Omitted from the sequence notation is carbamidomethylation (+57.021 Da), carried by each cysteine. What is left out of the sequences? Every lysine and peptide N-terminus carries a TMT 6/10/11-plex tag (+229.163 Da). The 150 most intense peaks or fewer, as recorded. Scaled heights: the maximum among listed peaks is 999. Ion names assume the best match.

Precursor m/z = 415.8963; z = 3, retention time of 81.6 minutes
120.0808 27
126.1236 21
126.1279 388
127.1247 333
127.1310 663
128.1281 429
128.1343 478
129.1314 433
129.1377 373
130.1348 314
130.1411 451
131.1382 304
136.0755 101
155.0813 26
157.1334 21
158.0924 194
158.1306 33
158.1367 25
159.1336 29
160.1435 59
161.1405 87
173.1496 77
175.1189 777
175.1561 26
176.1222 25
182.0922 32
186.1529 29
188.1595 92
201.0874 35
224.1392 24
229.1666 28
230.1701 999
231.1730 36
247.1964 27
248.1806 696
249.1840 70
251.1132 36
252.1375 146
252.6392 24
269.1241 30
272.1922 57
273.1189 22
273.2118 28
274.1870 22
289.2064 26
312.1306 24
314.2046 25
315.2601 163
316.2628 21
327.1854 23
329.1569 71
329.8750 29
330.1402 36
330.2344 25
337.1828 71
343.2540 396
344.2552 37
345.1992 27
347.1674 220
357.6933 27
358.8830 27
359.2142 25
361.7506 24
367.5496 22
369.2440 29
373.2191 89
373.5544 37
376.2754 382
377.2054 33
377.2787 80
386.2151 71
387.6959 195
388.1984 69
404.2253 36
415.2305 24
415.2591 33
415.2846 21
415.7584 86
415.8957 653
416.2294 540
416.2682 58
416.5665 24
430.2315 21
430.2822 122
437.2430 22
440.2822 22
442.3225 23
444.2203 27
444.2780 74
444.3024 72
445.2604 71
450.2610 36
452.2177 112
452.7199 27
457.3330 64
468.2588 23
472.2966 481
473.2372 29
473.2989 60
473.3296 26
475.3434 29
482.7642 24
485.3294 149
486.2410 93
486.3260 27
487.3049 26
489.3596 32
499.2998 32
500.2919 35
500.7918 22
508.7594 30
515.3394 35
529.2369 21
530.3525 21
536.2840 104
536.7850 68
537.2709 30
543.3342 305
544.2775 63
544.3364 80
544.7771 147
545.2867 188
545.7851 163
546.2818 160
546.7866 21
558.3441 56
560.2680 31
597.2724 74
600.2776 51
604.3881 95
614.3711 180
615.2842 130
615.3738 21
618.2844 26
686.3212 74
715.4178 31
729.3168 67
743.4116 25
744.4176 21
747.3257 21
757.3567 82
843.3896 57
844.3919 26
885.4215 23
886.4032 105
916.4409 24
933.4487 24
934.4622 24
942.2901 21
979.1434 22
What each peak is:
175.1189 y1 +R
347.1674 y3 +GD
252.1375 y4^2 +R
387.6959 y7^2 +AAE
452.2177 y8^2 +E
343.2540 b1 +I
472.2966 b2 +E
543.3342 b3 +A
614.3711 b4 +A
743.4116 b5 +E
450.2610 b6^2 +R
536.2840 b8^2 +GD
158.0924 y1-17
273.1189 y2-17
329.1569 y3-18
330.1402 y3-17
486.2410 y4-17
615.2842 y5-17
686.3212 y6-17
757.3567 y7-17
885.4215 y8-18
886.4032 y8-17
315.2601 a1
444.3024 a2
515.3394 a3
715.4178 a5
415.8957 prec^3
201.0874 int. EA
230.1701 tag ion
126.1236 reporter
126.1279 reporter
127.1247 reporter
127.1310 reporter
128.1281 reporter
128.1343 reporter
129.1314 reporter
129.1377 reporter
130.1348 reporter
130.1411 reporter
131.1382 reporter
176.1222 y1 isotope
231.1730 tag ion isotope
252.6392 y4^2 isotope
316.2628 a1 isotope
344.2552 b1 isotope
388.1984 y7^2 isotope
416.2294 prec^3 isotope
416.5665 prec^3 2nd isotope
452.7199 y8^2 isotope
473.2989 b2 isotope
536.7850 b8^2 isotope
544.3364 b3 isotope
615.3738 b4 isotope
744.4176 b5 isotope
Leading candidate: IEAAERGDR
ID confidence: 0.99
Runners-up: none in contention
Modified residues: only the fixed ones
Elemental formula: C48[13C]4H89N16[15N]O18
Mass error: -0.4 ppm
Backbone bonds with an ion: 7 of 8
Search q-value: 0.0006
Protein match: Chromodomain-helicase-DNA-binding protein 8 (CHD8, Q9HCK8)
Order taken from the database: G7-D8

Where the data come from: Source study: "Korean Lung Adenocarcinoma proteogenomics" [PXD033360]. Species: Homo sapiens. Experimental condition: material: lung tissue; clinical group: never-smoker lung adenocarcinoma without EGFR or ALK alteration; extract: tryptic peptides, high-pH reversed-phase fraction, global proteome; fraction: 18. Enzyme used for proteolysis: trypsin. Fragmentation: HCD; instrument: Q Exactive.